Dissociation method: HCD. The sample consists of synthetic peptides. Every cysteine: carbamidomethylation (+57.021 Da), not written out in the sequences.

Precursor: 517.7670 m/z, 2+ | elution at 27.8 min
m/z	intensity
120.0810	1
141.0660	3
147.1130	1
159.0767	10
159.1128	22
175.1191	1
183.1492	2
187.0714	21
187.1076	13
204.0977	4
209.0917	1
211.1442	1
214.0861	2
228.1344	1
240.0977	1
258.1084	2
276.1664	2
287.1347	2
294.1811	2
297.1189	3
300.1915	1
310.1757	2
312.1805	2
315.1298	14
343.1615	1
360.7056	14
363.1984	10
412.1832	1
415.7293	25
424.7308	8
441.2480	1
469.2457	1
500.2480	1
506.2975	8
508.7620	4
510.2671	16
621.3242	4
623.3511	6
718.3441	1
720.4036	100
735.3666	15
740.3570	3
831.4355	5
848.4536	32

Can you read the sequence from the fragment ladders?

The neutral mass of the precursor (m/z 517.7670, 2+) is 1033.519 Da.

y series, read from the C-terminus, beginning at water plus a proton (19.018):
y1 175.1191: +156.1013 = R
y2 276.1664: +101.0473 = T
y3 363.1984: +87.0320 = S
y4 510.2671: +147.0687 = F
y5 623.3511: +113.0840 = L/I
y6 720.4036: +97.0525 = P
From the last y ion up to MH+: 314.12 = a gap that fits Q + W (order open)

Reading the b ions from the N-terminus, with a proton (1.007) as the start:
b? 187.0714: +186.0641 = a gap that fits W, or A + D, or E + G (order open)
b? 315.1298: +128.0584 = Q
b? 412.1832: +97.0534 = P

Partial sequence: [gap 186.0641]QPLFSTR. Read L as L or I.

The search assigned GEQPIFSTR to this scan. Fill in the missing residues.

186.0641 Da is GE, whose residues add up to 186.064.
Its calculated mass is 1033.519 Da, and the precursor gives 1033.519.

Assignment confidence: firm
Peak annotations: [(175.1191, "y1 +R"), (276.1664, "y2 +T"), (363.1984, "y3 +S"), (510.2671, "y4 +F"), (623.3511, "y5 +I"), (312.1805, "y5(2+)"), (720.4036, "y6 +P"), (360.7056, "y6(2+)"), (424.7308, "y7(2+) +Q"), (187.0714, "b2 +GE"), (315.1298, "b3 +Q"), (412.1832, "b4 +P"), (831.4355, "y7-17"), (415.7293, "y7-18(2+)"), (297.1189, "b3-18"), (159.0767, "a2"), (287.1347, "a3"), (508.7620, "precursor-18(2+)"), (183.1492, "int PI-28"), (211.1442, "int PI"), (240.0977, "int EQ-18"), (258.1084, "int EQ"), (120.0810, "Imm-F")]